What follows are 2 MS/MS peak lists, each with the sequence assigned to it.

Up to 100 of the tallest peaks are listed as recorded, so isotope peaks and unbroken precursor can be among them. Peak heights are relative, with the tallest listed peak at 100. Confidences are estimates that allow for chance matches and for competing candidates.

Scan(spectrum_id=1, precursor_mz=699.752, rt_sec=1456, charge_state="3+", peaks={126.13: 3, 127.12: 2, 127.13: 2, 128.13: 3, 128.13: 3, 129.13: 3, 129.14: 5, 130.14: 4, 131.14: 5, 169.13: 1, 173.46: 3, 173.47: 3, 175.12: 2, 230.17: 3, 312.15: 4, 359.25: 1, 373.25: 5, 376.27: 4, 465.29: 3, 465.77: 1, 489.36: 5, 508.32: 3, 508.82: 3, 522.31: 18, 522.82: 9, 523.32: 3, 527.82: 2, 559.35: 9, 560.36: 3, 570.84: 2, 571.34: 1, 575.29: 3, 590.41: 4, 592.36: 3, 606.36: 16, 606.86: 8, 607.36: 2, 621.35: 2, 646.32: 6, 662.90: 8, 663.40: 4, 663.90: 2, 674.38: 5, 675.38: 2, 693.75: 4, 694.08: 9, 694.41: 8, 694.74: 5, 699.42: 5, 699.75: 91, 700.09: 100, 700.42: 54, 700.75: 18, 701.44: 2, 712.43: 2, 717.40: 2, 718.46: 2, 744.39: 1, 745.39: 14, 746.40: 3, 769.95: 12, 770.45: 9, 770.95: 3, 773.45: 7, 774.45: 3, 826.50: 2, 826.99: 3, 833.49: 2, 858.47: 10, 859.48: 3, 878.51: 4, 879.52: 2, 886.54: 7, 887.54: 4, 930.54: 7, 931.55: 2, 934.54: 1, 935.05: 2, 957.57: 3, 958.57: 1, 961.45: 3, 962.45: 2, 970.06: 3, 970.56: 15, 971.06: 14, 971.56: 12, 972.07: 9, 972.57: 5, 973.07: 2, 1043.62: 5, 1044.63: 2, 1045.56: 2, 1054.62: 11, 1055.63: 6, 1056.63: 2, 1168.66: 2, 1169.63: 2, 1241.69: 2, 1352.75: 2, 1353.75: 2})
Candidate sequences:
* [+229.1629]-SK[+229.1629]APSNPALVDLIASR - firm, 99%
Modifications: a TMT 6/10/11-plex tag on the N-terminus and a TMT 6/10/11-plex tag on K2
Formula: C87[13C]8H163N23[15N]2O27
Interpreted peaks:
| m/z | ion |
|---|---|
| 126.13 | reporter ion |
| 127.12 | reporter ion |
| 127.13 | reporter ion |
| 128.13 | reporter ion |
| 128.13 | reporter ion |
| 129.13 | reporter ion |
| 129.14 | reporter ion |
| 130.14 | reporter ion |
| 131.14 | reporter ion |
| 175.12 | y1 |
| 230.17 | whole tag |
| 373.25 | b3^2+ |
| 465.29 | b5^2+ |
| 522.31 | b6^2+ |
| 522.82 | b6^2+ M+1 |
| 523.32 | b6^2+ M+2 |
| 527.82 | y10^2+ |
| 559.35 | y5 |
| 560.36 | y5 M+1 |
| 570.84 | b7^2+ |
| 571.34 | b7^2+ M+1 |
| 606.36 | b8^2+ |
| 606.86 | b8^2+ M+1 |
| 607.36 | b8^2+ M+2 |
| 662.90 | b9^2+ |
| 663.40 | b9^2+ M+1 |
| 663.90 | b9^2+ M+2 |
| 674.38 | y6 |
| 675.38 | y6 M+1 |
| 693.75 | precursor-H2O^3+ |
| 694.08 | precursor-NH3^3+ |
| 694.41 | precursor-NH3^3+ M+1 |
| 694.74 | precursor-NH3^3+ M+2 |
| 699.75 | precursor^3+ |
| 700.09 | precursor^3+ M+1 |
| 700.42 | precursor^3+ M+2 |
| 700.75 | precursor^3+ M+3 |
| 712.43 | b10^2+ |
| 769.95 | b11^2+ |
| 770.45 | b11^2+ M+1 |
| 770.95 | b11^2+ M+2 |
| 773.45 | y7 |
| 774.45 | y7 M+1 |
| 826.50 | b12^2+ |
| 826.99 | b12^2+ M+1 |
| 886.54 | y8 |
| 887.54 | y8 M+1 |
| 957.57 | y9 |
| 958.57 | y9 M+1 |
| 1043.62 | b6 |
| 1044.63 | b6 M+1 |
| 1054.62 | y10 |
| 1055.63 | y10 M+1 |
| 1056.63 | y10 M+2 |
| 1168.66 | y11 |
| 1352.75 | y13 |
| 1353.75 | y13 M+1 |
Apparently also in the isolation window: [+229.1629]-ETDAVIPVDPDQTLK[+229.1629]/3 at m/z 700.40, with y1 376.27, y2 489.36, b3 575.29, y3 590.41, b4 646.32, y4 718.46, b5 745.39, y5 833.49, b6 858.47, y6 930.54, b9 1169.63, y9 1241.69

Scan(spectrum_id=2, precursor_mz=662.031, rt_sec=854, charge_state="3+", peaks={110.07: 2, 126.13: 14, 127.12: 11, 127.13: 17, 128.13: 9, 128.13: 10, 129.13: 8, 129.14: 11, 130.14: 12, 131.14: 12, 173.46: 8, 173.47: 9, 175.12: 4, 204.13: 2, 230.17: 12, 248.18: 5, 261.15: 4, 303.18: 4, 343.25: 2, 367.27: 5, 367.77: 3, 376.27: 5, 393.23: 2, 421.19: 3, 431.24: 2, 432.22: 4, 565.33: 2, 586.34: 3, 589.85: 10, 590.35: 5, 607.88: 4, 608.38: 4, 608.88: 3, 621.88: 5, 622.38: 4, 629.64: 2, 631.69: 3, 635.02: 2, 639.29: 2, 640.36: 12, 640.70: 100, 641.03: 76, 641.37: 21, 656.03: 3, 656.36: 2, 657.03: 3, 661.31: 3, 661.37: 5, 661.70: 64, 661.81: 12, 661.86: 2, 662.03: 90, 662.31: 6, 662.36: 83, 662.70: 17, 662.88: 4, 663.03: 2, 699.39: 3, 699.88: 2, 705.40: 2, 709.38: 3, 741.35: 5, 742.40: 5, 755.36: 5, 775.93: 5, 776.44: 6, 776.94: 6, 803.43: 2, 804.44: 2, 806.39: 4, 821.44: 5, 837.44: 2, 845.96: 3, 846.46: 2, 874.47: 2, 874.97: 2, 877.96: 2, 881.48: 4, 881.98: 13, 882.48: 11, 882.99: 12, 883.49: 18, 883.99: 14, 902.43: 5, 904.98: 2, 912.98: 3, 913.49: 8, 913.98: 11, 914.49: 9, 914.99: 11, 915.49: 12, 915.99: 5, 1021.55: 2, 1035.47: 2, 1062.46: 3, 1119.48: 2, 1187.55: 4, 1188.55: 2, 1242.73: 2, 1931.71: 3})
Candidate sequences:
* [+229.1629]-GM[+15.9949]GSIDAMQDK[+229.1629]K[+229.1629] - good, 90%
Modifications: a TMT 6/10/11-plex tag on the N-terminus, oxidation on M2, a TMT 6/10/11-plex tag on K11 and a TMT 6/10/11-plex tag on K12
Formula: C75[13C]12H149N18[15N]3O26S2
Interpreted peaks:
| m/z | ion |
|---|---|
| 126.13 | reporter ion |
| 127.12 | reporter ion |
| 127.13 | reporter ion |
| 128.13 | reporter ion |
| 128.13 | reporter ion |
| 129.13 | reporter ion |
| 129.14 | reporter ion |
| 130.14 | reporter ion |
| 131.14 | reporter ion |
| 230.17 | whole tag |
| 367.27 | y2^2+ |
| 367.77 | y2^2+ M+1 |
| 376.27 | y1 |
| 589.85 | y6^2+ |
| 590.35 | y6^2+ M+1 |
| 640.70 | precursor-CH4SO^3+ |
| 641.03 | precursor-CH4SO^3+ M+1 |
| 641.37 | precursor-CH4SO^3+ M+2 |
| 656.03 | precursor-H2O^3+ |
| 656.36 | precursor-H2O^3+ M+1 |
| 662.03 | precursor^3+ |
| 662.36 | precursor^3+ M+1 |
| 662.70 | precursor^3+ M+2 |
| 775.93 | y10^2+ |
| 776.44 | y10^2+ M+1 |
| 776.94 | y10^2+ M+2 |
| 806.39 | b6 |
| 1187.55 | b10-CH4SO |
| 1188.55 | b10-CH4SO M+1 |

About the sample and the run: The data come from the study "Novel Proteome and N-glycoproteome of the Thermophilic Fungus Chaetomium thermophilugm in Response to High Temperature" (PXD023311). The sample analysed here came from Thermochaetoides thermophila. Sample conditions: strain: CGMCC 3.17990; material: mycelium; medium: CCM medium; time: 3 days growth; temperature: 30, 50 and 55 °C mixed in one TMT set; fraction: 6. For digestion, trypsin was used. Which instrument and fragmentation? Q Exactive Plus and HCD.